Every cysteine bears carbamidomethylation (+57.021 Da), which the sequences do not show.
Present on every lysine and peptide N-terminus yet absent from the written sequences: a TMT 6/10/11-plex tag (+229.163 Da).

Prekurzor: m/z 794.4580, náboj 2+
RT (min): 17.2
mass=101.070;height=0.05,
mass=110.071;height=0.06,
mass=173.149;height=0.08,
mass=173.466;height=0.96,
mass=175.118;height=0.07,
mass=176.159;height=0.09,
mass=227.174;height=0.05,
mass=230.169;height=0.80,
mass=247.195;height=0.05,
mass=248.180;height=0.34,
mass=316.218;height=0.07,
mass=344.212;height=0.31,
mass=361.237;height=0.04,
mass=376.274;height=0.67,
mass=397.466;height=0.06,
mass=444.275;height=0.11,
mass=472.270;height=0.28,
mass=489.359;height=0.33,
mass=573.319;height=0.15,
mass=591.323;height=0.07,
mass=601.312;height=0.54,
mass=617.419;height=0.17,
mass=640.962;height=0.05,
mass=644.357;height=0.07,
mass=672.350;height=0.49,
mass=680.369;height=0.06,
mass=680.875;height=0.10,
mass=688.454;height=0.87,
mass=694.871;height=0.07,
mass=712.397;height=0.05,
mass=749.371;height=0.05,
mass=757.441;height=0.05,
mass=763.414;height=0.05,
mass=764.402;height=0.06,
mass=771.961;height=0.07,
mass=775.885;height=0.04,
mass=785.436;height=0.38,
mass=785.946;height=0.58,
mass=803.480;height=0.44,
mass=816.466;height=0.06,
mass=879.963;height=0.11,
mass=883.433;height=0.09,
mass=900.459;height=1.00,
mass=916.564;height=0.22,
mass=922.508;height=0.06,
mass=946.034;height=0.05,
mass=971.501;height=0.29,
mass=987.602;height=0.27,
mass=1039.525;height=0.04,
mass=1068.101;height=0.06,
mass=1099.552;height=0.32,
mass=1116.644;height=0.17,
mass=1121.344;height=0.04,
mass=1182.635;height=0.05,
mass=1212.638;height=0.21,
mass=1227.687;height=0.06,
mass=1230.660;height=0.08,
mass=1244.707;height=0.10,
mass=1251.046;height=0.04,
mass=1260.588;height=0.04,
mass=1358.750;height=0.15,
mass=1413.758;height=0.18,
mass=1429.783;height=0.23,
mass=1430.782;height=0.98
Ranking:
1. NQEAIDAQLK 0.99
Precursor error: -1.2 ppm; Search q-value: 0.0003; Precursor neutral mass: 1586.901 Da
Matched peaks:
mass=101.070;height=0.05 <Imm-Q>,
mass=110.071;height=0.06 <?>,
mass=173.149;height=0.08 <?>,
mass=173.466;height=0.96 <?>,
mass=175.118;height=0.07 <?>,
mass=176.159;height=0.09 <?>,
mass=227.174;height=0.05 <?>,
mass=230.169;height=0.80 <whole tag>,
mass=247.195;height=0.05 <?>,
mass=248.180;height=0.34 <?>,
mass=316.218;height=0.07 <a1>,
mass=344.212;height=0.31 <b1>,
mass=361.237;height=0.04 <?>,
mass=376.274;height=0.67 <y1>,
mass=397.466;height=0.06 <?>,
mass=444.275;height=0.11 <a2>,
mass=472.270;height=0.28 <b2>,
mass=489.359;height=0.33 <y2>,
mass=573.319;height=0.15 <a3>,
mass=591.323;height=0.07 <?>,
mass=601.312;height=0.54 <b3>,
mass=617.419;height=0.17 <y3>,
mass=640.962;height=0.05 <?>,
mass=644.357;height=0.07 <a4>,
mass=672.350;height=0.49 <b4>,
mass=680.369;height=0.06 <?>,
mass=680.875;height=0.10 <?>,
mass=688.454;height=0.87 <y4>,
mass=694.871;height=0.07 <?>,
mass=712.397;height=0.05 <?>,
mass=749.371;height=0.05 <?>,
mass=757.441;height=0.05 <a5>,
mass=763.414;height=0.05 <?>,
mass=764.402;height=0.06 <?>,
mass=771.961;height=0.07 <?>,
mass=775.885;height=0.04 <?>,
mass=785.436;height=0.38 <b5>,
mass=785.946;height=0.58 <prec-NH3++>,
mass=803.480;height=0.44 <y5>,
mass=816.466;height=0.06 <?>,
mass=879.963;height=0.11 <?>,
mass=883.433;height=0.09 <b6-NH3>,
mass=900.459;height=1.00 <b6>,
mass=916.564;height=0.22 <y6>,
mass=922.508;height=0.06 <?>,
mass=946.034;height=0.05 <?>,
mass=971.501;height=0.29 <b7>,
mass=987.602;height=0.27 <y7>,
mass=1039.525;height=0.04 <?>,
mass=1068.101;height=0.06 <?>,
mass=1099.552;height=0.32 <b8>,
mass=1116.644;height=0.17 <y8>,
mass=1121.344;height=0.04 <?>,
mass=1182.635;height=0.05 <?>,
mass=1212.638;height=0.21 <b9>,
mass=1227.687;height=0.06 <?>,
mass=1230.660;height=0.08 <?>,
mass=1244.707;height=0.10 <y9>,
mass=1251.046;height=0.04 <?>,
mass=1260.588;height=0.04 <?>,
mass=1358.750;height=0.15 <?>,
mass=1413.758;height=0.18 <?>,
mass=1429.783;height=0.23 <?>,
mass=1430.782;height=0.98 <?>

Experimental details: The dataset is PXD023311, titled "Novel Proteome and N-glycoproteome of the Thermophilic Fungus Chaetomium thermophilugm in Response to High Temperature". The sample originates from Thermochaetoides thermophila. Sample conditions: strain: CGMCC 3.17990; material: mycelium; medium: CCM medium; time: 3 days growth; temperature: 30, 50 and 55 °C mixed in one TMT set; fraction: 11. enzyme=trypsin. Instrument: Q Exactive Plus, HCD.